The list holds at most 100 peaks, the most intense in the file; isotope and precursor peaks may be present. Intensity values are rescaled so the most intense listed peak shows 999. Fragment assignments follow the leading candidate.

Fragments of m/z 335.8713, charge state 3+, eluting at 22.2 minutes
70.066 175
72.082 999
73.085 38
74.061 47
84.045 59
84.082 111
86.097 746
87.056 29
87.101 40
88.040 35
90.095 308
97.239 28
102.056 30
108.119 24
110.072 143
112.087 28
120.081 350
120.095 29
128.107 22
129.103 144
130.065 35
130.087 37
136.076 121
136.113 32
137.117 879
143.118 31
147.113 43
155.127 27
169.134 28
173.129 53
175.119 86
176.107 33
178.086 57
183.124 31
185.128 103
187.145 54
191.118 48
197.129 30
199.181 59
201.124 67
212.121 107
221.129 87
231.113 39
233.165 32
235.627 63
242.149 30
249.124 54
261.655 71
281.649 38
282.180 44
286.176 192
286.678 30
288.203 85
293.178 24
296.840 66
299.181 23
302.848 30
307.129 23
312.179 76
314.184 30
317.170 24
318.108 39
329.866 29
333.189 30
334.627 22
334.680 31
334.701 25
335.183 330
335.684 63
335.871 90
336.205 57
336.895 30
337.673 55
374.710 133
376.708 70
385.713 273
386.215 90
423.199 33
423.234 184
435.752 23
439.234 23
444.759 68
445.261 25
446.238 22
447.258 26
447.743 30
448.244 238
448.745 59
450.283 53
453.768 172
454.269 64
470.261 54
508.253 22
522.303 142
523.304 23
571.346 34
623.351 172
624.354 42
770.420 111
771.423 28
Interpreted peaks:
Imm-V: 72.082
Imm-F: 120.081
y6++: 385.713
y2: 286.176
y3: 423.234
y7++: 453.768
y5: 623.351
Imm-H: 110.072
y4: 522.303
y6: 770.420
y3++: 212.121
y1: 185.128
parent+++: 335.871
y6++ isotope: 386.215
y5++: 312.179
y4++: 261.655
y6-H2O++: 376.708
y7-H2O++: 444.759
y7++ isotope: 454.269
parent+++ isotope: 336.205
Imm-T: 74.061
y5 isotope: 624.354
Imm-V isotope: 73.085
b3-H2O++: 183.124
y7+++: 302.848
parent-H2O+++: 329.866
y6 isotope: 771.423
y7-H2O++ isotope: 445.261
y4 isotope: 523.304
int(TVHT): 439.234
Rank 1: VK(+8)FTVHTR(+10)
Reliability: 99%
Modifications: a heavy SILAC label on K2 and a heavy SILAC label on R8
Formula: C33[13C]12H74N8[15N]6O11
Theoretical neutral mass: 1004.5886 Da
Intensity explained: 41%
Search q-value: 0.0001
Protein: Sorting nexin 6, isoform B (Snx6, M9NDI3)
Location: 88-95
Observed mass: 1004.592 Da
Order not fixed by the main ion series: none

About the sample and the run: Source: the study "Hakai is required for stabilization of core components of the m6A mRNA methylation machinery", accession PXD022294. Organism(s): Drosophila melanogaster. Sample conditions: strain: S2R+; material: cells; silac mix: Hakai knockdown (heavy) vs lacZ control knockdown (light), forward. The peptides come from proteins digested with trypsin. Acquisition details: instrument Q Exactive Plus, fragmentation HCD.